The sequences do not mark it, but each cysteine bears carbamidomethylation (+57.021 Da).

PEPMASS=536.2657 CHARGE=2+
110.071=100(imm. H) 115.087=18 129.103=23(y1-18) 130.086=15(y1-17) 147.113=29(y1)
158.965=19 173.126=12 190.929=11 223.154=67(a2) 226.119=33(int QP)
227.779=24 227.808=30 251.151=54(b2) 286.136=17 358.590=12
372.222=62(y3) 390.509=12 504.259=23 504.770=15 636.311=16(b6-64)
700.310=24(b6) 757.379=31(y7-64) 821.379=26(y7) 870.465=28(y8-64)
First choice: HLSM[Oxidation]SQPQK
Estimated probability: 90%
Runners-up: none
Monoisotopic mass: 1070.5179 Da | Mass error: -1.0 ppm | Cleavages seen: 3 of 8 | Source protein: Ubiquitin carboxyl-terminal hydrolase 4 (Usp4, P35123) | Measured neutral mass: 1070.517 Da

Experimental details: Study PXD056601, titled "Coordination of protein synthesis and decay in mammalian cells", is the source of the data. Sample organism: Mus musculus. Enzyme used for proteolysis: trypsin. Spectra were recorded on Orbitrap Exploris 480 using HCD fragmentation.